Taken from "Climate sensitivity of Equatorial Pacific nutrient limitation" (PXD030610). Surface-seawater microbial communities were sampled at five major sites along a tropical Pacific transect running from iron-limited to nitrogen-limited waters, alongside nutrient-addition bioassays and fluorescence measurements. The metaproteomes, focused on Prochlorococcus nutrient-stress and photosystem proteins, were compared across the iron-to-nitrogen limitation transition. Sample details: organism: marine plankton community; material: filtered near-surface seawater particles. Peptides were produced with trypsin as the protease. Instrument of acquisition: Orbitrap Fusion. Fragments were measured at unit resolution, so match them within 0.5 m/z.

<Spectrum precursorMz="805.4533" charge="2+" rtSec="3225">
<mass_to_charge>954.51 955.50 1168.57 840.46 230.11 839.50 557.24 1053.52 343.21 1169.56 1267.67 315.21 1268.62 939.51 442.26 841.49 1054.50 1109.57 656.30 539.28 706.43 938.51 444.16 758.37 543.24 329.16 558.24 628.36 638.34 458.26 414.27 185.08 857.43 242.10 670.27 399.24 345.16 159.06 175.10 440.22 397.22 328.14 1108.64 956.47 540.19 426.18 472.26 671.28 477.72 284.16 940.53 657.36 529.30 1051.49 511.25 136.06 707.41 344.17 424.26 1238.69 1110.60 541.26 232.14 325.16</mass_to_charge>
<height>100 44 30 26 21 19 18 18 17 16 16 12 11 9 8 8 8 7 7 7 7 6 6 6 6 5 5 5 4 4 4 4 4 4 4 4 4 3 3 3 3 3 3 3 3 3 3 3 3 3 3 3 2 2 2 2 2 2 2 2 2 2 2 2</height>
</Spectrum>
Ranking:
  DLVEQAGKLDPVIGR (confidence 80%)
  TRRRPTDVADPLGR (confidence 10%)
Fragment ions (best match): 175.10 [y1], 232.14 [y2], 345.16 [y3], 426.18 [y4-H2O], 444.16 [y4], 541.26 [y5], 557.24 [a5], 628.36 [a6], 954.51 [y9], 955.50 [y9 M+1], 1051.49 [b10-H2O]